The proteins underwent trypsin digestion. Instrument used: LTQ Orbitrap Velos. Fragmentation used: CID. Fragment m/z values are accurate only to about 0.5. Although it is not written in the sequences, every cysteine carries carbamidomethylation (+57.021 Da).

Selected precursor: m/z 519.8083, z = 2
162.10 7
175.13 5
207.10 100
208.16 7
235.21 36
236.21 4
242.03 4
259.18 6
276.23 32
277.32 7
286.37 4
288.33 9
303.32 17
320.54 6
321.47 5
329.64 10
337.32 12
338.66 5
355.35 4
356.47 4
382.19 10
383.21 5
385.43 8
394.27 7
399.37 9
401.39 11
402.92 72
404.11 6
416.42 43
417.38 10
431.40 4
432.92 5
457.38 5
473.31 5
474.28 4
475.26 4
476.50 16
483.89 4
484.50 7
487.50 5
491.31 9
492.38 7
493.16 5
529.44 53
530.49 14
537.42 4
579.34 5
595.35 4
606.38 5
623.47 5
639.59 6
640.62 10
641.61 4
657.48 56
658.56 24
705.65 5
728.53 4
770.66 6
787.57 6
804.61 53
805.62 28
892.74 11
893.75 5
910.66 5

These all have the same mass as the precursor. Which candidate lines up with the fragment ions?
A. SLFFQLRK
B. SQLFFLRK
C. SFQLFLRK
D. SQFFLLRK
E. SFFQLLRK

Option: E; peptide: SFFQLLRK.

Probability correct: 0.99
Fragment assignments:
mz,ion
207.10,a2
235.21,b2
286.37,y2-NH3
303.32,y2
329.64,y5++
382.19,b3
399.37,y3-NH3
402.92,y6++
416.42,y3
417.38,y3 isotope
476.50,y7++
529.44,y4
530.49,y4 isotope
606.38,b5-NH3
623.47,b5
657.48,y5
658.56,y5 isotope
787.57,y6-NH3
804.61,y6
805.62,y6 isotope
892.74,b7
893.75,b7 isotope